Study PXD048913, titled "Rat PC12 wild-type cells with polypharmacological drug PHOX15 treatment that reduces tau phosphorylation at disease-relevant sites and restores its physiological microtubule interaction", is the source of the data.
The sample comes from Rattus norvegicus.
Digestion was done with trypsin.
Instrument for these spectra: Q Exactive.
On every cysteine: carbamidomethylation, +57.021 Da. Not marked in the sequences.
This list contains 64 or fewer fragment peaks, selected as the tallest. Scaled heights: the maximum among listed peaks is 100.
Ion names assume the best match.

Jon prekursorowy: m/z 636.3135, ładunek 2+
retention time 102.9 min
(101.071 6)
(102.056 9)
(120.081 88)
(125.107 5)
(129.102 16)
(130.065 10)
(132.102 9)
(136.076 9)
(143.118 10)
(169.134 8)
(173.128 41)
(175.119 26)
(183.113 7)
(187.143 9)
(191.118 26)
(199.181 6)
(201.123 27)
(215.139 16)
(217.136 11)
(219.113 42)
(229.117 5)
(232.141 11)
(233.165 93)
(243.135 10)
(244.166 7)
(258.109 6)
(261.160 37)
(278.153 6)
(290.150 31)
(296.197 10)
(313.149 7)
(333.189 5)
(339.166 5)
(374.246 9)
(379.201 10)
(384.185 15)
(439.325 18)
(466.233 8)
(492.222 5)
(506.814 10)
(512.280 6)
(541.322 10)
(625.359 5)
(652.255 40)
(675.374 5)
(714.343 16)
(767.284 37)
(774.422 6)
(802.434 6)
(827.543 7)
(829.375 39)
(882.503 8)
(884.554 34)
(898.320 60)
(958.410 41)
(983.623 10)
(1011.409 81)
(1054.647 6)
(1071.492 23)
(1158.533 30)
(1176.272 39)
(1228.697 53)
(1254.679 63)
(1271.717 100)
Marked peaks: y2 = 278.15; y3 = 379.20; y4 = 466.23; y6 = 714.34; y7 = 829.38; y8 = 958.41; y9 = 1071.49; y10 = 1158.53; b2 = 201.12; y1-18 = 129.10; b2-18 = 183.11; b3-18 = 296.20; a2 = 173.13; immonium E = 102.06; immonium F = 120.08
Matches:
1) LSLEDTFSTMK | very strong, 99%
PTMs: none
Error: +0.7 ppm
Matched intensity: 26%
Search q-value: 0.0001
Stretches of unproven order: T6-F7, M10-K11
Probable second peptide in the scan: FILMDCMEGR [z=2] - y1 = 175.12; y2 = 232.14; b2 = 261.16; b3 = 374.25; y4 = 492.22; y5 = 652.26; y6 = 767.28; y7 = 898.32; y8 = 1011.41